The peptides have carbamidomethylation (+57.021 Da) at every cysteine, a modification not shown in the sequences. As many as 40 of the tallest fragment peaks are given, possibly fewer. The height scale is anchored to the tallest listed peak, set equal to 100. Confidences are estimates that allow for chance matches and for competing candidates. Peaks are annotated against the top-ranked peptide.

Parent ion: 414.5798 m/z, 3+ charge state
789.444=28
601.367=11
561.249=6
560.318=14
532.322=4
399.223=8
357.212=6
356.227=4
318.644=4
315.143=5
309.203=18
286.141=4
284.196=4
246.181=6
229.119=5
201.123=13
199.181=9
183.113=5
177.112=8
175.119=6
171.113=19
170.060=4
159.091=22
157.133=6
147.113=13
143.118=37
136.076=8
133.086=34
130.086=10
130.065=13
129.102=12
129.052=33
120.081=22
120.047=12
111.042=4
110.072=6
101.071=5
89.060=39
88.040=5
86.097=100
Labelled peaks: 147.11 -> y1 +K | 246.18 -> y2 +V | 560.32 -> y4 +WQ | 171.11 -> b2 +AV | 284.20 -> b3 +L | 129.10 -> y1-18 | 130.09 -> y1-17 | 356.23 -> y3-18 | 357.21 -> y3-17 | 143.12 -> a2 | 201.12 -> internal LD-28 | 229.12 -> internal LD | 286.14 -> internal GLD | 315.14 -> internal WQ | 399.22 -> internal LGLD | 86.10 -> immonium L/I | 88.04 -> immonium D | 101.07 -> immonium Q | 159.09 -> immonium W
Best match: AVLGLDLWQVK
Estimated confidence: very high
Modifications: none
Chemical formula: C59H96N14O15
Error: -0.3 ppm
Cleavages seen: 5 of 10
Protein: Calreticulin (Calr, P14211)
Protein positions: 312-322
Species: Mus musculus
Precursor neutral mass: 1240.718 Da
Termini: one end was not made by the enzyme
Order not shown by the fragments: A1-V2, G4-L7, W8-Q9

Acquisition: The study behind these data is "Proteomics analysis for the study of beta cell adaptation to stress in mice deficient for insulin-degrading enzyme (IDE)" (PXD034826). Source organism: Mus musculus. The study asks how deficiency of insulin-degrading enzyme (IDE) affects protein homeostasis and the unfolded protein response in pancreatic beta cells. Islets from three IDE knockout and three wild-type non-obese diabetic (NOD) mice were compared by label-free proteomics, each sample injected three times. Recorded for this sample: strain: NOD; material: pancreatic islets. Enzyme: trypsin. Acquired on timsTOF. Note that fragments of known charge are reported as if singly charged.